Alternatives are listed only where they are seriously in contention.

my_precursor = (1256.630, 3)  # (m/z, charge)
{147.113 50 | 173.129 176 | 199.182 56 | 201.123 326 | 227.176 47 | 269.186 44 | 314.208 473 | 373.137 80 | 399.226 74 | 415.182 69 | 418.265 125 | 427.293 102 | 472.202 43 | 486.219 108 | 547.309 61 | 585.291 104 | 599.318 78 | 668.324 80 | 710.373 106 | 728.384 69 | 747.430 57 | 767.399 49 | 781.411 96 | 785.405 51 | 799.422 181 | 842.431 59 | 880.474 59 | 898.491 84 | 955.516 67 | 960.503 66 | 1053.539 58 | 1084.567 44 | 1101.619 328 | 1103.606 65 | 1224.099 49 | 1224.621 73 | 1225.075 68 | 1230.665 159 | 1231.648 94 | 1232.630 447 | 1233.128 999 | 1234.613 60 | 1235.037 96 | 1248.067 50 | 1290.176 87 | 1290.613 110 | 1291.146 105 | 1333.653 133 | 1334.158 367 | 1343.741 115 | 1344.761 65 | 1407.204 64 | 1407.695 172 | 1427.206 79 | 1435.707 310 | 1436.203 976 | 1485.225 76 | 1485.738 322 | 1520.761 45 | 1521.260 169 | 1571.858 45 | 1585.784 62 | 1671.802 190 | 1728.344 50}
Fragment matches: y1 +K (147.113) | y4 +SAI (418.265) | y5 +E (547.309) | y7 +SI (747.430) | y10 +PEK (1101.619) | y11 +E (1230.665) | y12 +I (1343.741) | y17²⁺ (960.503) | y18²⁺ +W (1053.539) | y21²⁺ +PNF (1232.630) | y23²⁺ +SD (1333.653) | y24²⁺ +F (1407.204) | y25²⁺ +G (1435.707) | y26²⁺ +V (1485.225) | y27²⁺ +A (1520.761) | b2 +SI (201.123) | b3 +I (314.208) | b4 +L (427.293) | b7 +GDE (728.384) | b8 +A (799.422) | b9 +V (898.491) | b10 +G (955.516) | y21-NH3²⁺ (1224.099) | y25-NH3²⁺ (1427.206) | b7-H2O (710.373) | b8-H2O (781.411) | b9-H2O (880.474) | b11-H2O (1084.567) | a2 (173.129) | II-CO internal (199.182) | II internal (227.176) | GDEA internal (373.137) | ILGD internal (399.226) | LGDE internal (415.182) | y21²⁺+i (1233.128) | y23²⁺+i (1334.158) | y24²⁺+i (1407.695) | y25²⁺+i (1436.203)
Putative peptide: SIILGDEAVGFSDPNFWGEYNIIEPEKSIESAIK (very high)
Modifications: none; Molecular formula: C172H259N39O56; Calculated monoisotopic mass: 3766.8618 Da; Matched intensity: 75%; Protein's organism: Cellulophaga lytica; Observed mass: 3766.868 Da; Specificity: one end was not made by the enzyme; Residues the ladder does not order: S1-I2, G5-E7, S12-D13, P14-F16, G18-I22, P25-K27, S28-I29, S31-I33

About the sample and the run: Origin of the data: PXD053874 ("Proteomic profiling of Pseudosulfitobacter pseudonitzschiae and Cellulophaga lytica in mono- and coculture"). Species listed for the study: Cellulophaga lytica and Pseudosulfitobacter pseudonitzschiae. Sample details: material: cells from agar colonies; medium: RMAR agar (1.2% agar). The sample was digested using trypsin. Mass spectrometer: Orbitrap Exploris 480. Fragmentation method: HCD.